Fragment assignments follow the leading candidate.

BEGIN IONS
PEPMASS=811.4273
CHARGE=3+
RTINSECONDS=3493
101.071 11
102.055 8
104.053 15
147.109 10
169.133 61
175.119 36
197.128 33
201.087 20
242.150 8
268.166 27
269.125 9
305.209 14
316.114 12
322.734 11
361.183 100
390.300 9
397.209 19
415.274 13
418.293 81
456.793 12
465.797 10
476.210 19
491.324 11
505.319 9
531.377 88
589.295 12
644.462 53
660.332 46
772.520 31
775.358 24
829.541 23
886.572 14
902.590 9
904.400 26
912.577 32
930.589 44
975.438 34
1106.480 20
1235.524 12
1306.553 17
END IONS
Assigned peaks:
175.119: y_1 +R
361.183: y_3 +GE
476.210: y_4 +D
589.295: y_5 +I
660.332: y_6 +A
775.358: y_7 +D
904.400: y_8 +E
975.438: y_9 +A
1106.480: y_10 +M
1235.524: y_11 +E
1306.553: y_12 +A
418.293: b_1 +(+304.21)-I
531.377: b_2 +L
644.462: b_3 +L
772.520: b_4 +Q
829.541: b_5 +G
930.589: b_6 +T
912.577: b_6-H2O
390.300: a_1
169.133: PV-CO internal
197.128: PV internal
201.087: AE internal
242.150: LQ internal
268.166: PVA internal
316.114: AED internal
397.209: PVAE internal
101.071: imm(Q)
102.055: imm(E)
104.053: imm(M)
First choice: (+304.21)-ILLQGTPVAEMAEDAIDGER
Posterior probability: 99%
Modifications: an iTRAQ 8-plex tag on the N-terminus | Molecular formula: C97[13C]7H174N27[15N]O36S | Monoisotopic mass: 2431.2571 Da | Mass error: +1.2 ppm | Intensity explained: 88% | Backbone bonds with an ion: 17 of 19 | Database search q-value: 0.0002 | Observed mass: 2431.260 Da | Stretches of unproven order: P7-V8, G18-E19

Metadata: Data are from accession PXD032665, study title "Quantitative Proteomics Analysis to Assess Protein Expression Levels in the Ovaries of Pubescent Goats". Sample origin: Capra hircus. Experimental condition: strain: Anhui white goat; material: ovary; itraq mix: prepubertal and pubertal ovaries. Proteolysis was carried out with trypsin. MS instrument: Q Exactive HF.